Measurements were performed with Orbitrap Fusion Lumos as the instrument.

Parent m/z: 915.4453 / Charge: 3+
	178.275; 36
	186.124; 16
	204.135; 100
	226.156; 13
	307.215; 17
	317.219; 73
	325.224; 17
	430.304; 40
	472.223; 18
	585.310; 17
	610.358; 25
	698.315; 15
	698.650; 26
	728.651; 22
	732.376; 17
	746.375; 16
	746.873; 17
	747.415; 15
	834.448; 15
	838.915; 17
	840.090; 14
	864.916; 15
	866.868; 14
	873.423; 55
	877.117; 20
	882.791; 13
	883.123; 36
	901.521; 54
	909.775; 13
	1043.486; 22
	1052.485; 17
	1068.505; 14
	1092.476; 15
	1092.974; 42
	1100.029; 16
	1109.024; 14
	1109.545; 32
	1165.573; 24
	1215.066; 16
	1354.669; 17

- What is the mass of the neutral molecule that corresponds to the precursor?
  2743.314 Da, found by subtracting 1.00728 from the m/z and multiplying the difference by 3.

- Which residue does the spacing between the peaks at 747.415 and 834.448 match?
  It works out to 87.033, which fits serine (S) (residue mass 87.032).

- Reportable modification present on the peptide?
  Yes. Mods: phosphorylation on S17 and carbamidomethylation on C19.

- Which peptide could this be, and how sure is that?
    KPVGEVHSQFSTGHANS(+79.97)PC(+57.02)TIIIGK (prob. 99%)

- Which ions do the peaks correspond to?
  y2 204.135, y3 317.219, y4 430.304, y8 901.521, b2 226.156, b3 325.224, b6 610.358, b7 747.415, b8 834.448, b13 1354.669, b14²⁺ 746.375, b16²⁺ 838.915, y2-H2O 186.124, b3-H2O 307.215, b17-H3PO4²⁺ 873.423, b20-H3PO4²⁺ 1052.485, b20-H2O²⁺ 1092.476, b20-NH3²⁺ 1092.974, b21-H3PO4²⁺ 1109.024, prec-H3PO4³⁺ 882.791, prec-NH3³⁺ 909.775, internal PC(+57.02)TI 472.223, internal PC(+57.02)TII 585.310, b14²⁺+i 746.873, prec-H3PO4³⁺+i 883.123

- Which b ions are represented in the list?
  b2, b3, b6, b7, b8, b13, b14 and b16.

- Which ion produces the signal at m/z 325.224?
  The peak at m/z 325.224 is the ion b3, which here means the first 3 residues (KPV), charge 1+.

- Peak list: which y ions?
  y2, y3, y4 and y8.